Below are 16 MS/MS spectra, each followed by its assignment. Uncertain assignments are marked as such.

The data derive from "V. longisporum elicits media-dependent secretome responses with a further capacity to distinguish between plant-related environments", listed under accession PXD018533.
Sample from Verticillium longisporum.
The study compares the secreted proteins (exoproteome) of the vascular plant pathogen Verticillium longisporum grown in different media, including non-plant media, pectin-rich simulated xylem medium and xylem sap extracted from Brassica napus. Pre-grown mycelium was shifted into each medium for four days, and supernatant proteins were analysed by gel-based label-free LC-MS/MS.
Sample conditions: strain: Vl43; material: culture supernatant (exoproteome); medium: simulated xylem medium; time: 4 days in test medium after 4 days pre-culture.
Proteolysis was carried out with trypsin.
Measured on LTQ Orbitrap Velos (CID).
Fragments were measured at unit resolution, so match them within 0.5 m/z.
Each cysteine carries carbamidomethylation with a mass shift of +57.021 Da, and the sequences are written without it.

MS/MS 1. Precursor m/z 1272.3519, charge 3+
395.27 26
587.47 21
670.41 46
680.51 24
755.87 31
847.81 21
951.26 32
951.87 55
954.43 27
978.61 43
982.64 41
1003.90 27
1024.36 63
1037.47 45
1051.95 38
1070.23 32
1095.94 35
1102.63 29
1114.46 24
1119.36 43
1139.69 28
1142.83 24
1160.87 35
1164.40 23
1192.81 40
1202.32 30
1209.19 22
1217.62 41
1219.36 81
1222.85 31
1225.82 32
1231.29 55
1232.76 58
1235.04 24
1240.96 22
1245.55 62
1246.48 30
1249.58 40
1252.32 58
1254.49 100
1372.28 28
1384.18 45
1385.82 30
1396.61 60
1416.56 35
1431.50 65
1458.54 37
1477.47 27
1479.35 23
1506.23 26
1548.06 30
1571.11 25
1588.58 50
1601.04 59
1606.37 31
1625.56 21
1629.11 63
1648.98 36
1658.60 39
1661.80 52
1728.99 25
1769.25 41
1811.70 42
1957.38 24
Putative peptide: no reliable match

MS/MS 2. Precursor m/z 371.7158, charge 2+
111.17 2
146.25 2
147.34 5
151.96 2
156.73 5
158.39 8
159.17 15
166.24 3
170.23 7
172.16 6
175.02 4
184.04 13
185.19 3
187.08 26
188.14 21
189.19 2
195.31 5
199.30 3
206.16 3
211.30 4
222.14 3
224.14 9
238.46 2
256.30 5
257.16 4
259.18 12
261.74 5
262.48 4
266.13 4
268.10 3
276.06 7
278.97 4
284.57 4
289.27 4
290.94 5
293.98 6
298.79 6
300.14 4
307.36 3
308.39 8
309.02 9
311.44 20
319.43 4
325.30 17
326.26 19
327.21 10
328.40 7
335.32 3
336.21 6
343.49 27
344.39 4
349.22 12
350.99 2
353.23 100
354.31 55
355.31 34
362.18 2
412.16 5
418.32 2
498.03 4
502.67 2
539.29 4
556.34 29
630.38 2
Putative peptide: unknown

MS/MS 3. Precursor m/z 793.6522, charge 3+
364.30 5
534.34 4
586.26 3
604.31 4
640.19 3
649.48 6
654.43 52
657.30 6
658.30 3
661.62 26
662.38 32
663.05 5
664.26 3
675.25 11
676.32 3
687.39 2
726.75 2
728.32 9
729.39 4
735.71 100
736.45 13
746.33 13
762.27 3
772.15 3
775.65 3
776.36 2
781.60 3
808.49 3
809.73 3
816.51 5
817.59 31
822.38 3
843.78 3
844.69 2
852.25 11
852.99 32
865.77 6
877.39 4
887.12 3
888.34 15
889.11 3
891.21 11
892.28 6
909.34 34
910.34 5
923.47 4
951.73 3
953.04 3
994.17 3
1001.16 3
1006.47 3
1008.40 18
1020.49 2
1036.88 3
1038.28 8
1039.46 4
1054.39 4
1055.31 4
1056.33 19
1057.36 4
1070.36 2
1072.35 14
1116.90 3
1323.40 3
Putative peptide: none found

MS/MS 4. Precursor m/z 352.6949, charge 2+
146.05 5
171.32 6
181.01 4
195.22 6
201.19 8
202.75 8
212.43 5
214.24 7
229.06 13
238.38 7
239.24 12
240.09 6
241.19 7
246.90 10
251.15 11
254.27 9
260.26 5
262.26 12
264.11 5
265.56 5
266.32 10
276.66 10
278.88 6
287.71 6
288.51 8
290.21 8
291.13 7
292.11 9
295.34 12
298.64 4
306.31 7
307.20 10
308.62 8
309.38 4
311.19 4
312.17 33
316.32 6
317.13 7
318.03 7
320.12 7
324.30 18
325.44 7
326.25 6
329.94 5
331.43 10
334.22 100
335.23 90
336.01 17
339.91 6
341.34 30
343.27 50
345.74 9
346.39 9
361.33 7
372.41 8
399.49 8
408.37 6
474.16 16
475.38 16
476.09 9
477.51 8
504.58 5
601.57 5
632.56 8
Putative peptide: no peptide assigned

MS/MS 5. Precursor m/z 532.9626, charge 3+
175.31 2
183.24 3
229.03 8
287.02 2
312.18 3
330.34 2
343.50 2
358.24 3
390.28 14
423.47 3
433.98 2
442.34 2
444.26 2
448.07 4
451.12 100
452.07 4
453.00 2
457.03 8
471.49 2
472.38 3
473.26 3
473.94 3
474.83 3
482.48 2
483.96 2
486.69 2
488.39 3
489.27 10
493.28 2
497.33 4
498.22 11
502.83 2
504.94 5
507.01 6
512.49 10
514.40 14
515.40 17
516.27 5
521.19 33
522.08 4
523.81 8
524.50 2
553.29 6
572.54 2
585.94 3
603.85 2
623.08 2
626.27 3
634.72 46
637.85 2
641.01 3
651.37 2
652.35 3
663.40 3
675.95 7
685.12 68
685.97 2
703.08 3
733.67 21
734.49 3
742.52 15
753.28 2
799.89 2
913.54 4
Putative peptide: LDTPYIDLLQIHR (prob. 95%)
Chemical formula: C73H117N19O21 | Precursor error: -0.7 ppm | Bond coverage: 6 of 12
Peaks accounted for: [(229.03, "b2"), (390.28, "y6^2+"), (451.12, "y11-18^3+"), (457.03, "y11^3+"), (489.27, "y12-18^3+"), (553.29, "y4"), (585.94, "y9^2+"), (634.72, "y10^2+"), (685.12, "y11^2+"), (733.67, "y12-18^2+"), (742.52, "y12^2+")]

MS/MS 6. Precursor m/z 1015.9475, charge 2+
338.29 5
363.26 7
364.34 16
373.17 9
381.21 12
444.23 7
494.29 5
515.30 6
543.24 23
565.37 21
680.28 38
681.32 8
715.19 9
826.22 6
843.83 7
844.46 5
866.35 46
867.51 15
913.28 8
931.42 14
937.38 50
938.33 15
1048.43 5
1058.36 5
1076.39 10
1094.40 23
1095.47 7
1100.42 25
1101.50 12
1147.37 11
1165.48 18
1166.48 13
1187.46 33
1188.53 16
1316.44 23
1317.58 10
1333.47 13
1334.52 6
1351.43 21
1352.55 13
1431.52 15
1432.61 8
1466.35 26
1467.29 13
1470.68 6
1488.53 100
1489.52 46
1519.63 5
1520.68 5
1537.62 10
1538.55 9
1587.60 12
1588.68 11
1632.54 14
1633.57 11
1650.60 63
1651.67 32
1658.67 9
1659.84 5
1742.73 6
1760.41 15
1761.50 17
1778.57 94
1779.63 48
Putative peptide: unknown

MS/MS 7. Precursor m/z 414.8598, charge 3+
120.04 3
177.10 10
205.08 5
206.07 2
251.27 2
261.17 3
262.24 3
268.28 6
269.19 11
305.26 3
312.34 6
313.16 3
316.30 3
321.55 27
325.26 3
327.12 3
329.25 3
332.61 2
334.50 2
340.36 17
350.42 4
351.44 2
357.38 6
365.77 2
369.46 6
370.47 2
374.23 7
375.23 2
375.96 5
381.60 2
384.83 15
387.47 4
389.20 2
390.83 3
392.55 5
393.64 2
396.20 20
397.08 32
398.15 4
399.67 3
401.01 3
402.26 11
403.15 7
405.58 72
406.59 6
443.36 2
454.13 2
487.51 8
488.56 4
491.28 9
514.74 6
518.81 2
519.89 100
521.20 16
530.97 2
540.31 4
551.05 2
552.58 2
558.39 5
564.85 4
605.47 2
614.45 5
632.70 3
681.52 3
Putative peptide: unidentified

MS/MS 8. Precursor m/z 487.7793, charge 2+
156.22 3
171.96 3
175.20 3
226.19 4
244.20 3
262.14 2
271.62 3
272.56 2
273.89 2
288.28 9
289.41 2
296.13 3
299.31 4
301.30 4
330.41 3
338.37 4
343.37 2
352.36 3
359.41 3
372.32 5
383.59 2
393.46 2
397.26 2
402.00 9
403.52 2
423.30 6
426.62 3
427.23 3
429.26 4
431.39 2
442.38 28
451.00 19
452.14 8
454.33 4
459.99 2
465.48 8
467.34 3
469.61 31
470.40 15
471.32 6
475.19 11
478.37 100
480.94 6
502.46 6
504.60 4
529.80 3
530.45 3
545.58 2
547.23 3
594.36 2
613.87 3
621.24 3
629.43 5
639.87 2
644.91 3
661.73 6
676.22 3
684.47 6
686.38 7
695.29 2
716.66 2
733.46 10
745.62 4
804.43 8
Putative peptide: LGAGETLSVK (prob. 45%); else another sequence or form (prob. 55%)
Peaks accounted for: [(299.31, "b4"), (478.37, "parent-18^2+"), (733.46, "y7"), (804.43, "y8")]

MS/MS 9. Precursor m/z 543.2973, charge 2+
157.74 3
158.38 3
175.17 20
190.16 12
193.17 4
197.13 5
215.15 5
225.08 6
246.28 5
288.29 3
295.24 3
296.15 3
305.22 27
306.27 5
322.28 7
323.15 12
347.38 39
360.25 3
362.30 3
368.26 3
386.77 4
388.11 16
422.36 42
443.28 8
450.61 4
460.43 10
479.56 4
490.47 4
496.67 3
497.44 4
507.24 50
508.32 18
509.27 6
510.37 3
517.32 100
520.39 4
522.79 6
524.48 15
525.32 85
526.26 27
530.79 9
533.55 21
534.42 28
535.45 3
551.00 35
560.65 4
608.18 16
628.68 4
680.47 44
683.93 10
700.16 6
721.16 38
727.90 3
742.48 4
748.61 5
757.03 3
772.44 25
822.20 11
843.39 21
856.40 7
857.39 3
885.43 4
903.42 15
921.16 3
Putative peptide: EIYYGLTVK (prob. 95%)
Chemical formula: C52H80N10O15 | Precursor error: -0.4 ppm | Bond coverage: 6 of 8
Peaks accounted for: [(215.15, "a2"), (225.08, "b2-18"), (246.28, "y2"), (347.38, "y3"), (388.11, "b3-18"), (422.36, "y7^2+"), (443.28, "y4-17"), (460.43, "y4"), (517.32, "y5"), (534.42, "parent-18^2+"), (608.18, "b5-18"), (680.47, "y6"), (843.39, "y7")]

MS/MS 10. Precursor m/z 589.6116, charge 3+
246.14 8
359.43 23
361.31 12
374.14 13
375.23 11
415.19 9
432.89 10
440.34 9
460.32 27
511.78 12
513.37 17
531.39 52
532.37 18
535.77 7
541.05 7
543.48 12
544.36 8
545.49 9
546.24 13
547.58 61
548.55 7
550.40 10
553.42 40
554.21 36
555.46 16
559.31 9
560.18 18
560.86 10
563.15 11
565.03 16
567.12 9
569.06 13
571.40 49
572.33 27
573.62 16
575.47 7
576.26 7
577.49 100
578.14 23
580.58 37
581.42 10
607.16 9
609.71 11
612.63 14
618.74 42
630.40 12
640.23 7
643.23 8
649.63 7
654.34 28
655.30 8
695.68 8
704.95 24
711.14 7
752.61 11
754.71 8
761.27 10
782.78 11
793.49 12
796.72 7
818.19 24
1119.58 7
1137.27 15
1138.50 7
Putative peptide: unassigned

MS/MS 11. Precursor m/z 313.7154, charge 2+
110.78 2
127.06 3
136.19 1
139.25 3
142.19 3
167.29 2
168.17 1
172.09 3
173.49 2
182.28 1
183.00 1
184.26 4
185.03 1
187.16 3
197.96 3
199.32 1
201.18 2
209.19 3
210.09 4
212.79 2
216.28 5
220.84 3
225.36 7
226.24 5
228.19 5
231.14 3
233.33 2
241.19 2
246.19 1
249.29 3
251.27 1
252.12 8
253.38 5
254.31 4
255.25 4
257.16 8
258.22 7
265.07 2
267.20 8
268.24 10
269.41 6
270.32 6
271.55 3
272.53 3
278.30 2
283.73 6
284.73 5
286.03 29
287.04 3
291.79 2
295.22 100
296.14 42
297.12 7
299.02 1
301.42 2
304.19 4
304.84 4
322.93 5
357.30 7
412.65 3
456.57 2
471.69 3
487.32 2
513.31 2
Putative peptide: not identified

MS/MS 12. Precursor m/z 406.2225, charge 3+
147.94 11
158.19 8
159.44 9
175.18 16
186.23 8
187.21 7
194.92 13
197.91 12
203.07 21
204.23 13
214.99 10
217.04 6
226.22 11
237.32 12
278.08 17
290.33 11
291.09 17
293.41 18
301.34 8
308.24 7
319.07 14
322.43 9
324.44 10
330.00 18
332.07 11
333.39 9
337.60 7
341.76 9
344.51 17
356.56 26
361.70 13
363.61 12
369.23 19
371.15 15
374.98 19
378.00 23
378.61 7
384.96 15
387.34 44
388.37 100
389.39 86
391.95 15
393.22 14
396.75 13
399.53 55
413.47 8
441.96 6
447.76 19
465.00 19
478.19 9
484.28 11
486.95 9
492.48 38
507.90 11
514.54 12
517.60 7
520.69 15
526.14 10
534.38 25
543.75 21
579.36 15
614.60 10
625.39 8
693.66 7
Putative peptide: ASETALDAAVLR (prob. 25%); else another sequence or form (prob. 75%)
Peaks accounted for: [(158.19, "y1-17"), (175.18, "y1"), (387.34, "y3")]

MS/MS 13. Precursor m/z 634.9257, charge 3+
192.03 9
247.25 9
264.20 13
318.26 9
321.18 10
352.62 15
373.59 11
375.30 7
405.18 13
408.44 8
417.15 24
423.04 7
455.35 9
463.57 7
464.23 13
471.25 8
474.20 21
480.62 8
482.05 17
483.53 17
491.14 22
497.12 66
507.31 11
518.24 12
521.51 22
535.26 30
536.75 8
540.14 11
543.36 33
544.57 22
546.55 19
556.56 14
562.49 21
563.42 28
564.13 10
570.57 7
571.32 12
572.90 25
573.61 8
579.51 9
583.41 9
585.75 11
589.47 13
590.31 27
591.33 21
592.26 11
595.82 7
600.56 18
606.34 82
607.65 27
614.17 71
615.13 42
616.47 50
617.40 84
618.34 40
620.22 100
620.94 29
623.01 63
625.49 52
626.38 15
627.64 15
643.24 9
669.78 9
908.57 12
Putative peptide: no peptide assigned

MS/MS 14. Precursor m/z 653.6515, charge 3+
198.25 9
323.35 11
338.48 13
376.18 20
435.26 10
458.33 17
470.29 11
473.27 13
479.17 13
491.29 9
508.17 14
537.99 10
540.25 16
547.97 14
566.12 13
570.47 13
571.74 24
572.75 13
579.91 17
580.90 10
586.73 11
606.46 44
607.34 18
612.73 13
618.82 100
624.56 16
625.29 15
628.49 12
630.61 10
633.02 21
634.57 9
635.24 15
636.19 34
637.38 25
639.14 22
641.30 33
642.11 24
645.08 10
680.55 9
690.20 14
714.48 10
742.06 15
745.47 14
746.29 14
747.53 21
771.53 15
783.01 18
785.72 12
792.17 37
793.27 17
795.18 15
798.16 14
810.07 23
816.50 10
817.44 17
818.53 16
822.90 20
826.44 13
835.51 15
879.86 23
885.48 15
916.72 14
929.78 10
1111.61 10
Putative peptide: unassigned

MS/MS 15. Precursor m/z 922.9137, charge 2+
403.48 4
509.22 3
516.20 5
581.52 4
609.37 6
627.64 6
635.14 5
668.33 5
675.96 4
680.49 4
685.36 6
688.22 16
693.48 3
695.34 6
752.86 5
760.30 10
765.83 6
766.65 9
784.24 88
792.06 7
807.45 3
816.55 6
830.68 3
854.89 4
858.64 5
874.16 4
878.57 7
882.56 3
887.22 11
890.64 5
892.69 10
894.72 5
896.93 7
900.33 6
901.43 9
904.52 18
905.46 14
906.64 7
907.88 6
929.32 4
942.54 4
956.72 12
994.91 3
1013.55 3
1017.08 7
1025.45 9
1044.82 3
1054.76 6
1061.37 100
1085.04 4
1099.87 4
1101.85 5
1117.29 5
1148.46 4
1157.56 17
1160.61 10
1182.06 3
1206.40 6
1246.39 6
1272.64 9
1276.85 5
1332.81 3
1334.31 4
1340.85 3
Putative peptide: LGEAAGDAVPEFDPNVDE (prob. 60%); else another sequence or form (prob. 40%)
Peaks accounted for: [(685.36, "b8"), (688.22, "y6"), (784.24, "b9"), (1061.37, "y9"), (1157.56, "b12"), (1160.61, "y10"), (1272.64, "b13")]

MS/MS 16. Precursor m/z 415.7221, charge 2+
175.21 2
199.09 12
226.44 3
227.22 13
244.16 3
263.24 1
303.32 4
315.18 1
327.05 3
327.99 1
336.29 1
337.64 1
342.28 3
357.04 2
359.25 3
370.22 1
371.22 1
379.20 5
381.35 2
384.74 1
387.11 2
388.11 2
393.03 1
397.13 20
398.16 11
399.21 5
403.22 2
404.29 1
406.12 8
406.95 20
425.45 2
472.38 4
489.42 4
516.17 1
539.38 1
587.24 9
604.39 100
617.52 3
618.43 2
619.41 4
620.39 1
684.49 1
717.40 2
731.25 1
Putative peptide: RLSDDPK (prob. 55%); else another sequence or form (prob. 45%)
Peaks accounted for: [(227.22, "y2-17"), (244.16, "y2"), (342.28, "y3-17"), (357.04, "b3"), (359.25, "y3"), (406.95, "parent-18^2+"), (472.38, "b4"), (587.24, "b5")]